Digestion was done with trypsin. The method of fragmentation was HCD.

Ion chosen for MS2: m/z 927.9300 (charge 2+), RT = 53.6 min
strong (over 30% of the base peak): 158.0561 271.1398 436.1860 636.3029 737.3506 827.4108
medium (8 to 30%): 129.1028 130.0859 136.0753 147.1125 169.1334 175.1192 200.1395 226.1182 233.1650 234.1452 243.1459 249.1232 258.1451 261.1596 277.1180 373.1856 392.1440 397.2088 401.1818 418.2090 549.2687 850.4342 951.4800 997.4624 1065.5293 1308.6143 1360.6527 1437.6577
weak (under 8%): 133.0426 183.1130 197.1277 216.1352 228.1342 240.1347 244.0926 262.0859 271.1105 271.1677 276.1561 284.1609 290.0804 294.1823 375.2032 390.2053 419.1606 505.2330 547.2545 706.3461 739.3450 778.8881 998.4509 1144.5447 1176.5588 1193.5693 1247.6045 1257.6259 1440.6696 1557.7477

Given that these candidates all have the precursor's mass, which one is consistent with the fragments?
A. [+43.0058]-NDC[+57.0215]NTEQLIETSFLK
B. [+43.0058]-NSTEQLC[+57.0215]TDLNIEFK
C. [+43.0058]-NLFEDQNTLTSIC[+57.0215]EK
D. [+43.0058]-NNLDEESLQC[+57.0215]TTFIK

[+43.0058]-NLFEDQNTLTSIC[+57.0215]EK, listed as C. Number of matched b and y ions: 2 for A, 3 for B, 16 for C and 2 for D.

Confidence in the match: very strong, 99%
Ion assignments:
y1-H2O+: 129.10
y1-NH3+: 130.09
C(cam) immonium: 133.04
y1+: 147.11
b1+: 158.06
internal LF-CO: 233.17
a2+: 243.15
internal DQ: 244.09
internal FE-CO: 249.12
y2-H2O+: 258.15
internal LF: 261.16
internal C[+57.0215]E-CO: 262.09
b2+: 271.14
y2+: 276.16
internal FE: 277.12
internal C[+57.0215]E: 290.08
internal LFE: 390.21
internal FED: 392.14
b3-NH3+: 401.18
b3+: 418.21
y3-NH3+: 419.16
y3+: 436.19
internal LFED: 505.23
b4+: 547.25
y4+: 549.27
y5+: 636.30
y6+: 737.35
y7+: 850.43
y8+: 951.48
y9+: 1065.53
y10-NH3+: 1176.56
y10+: 1193.57
y11+: 1308.61
y12+: 1437.66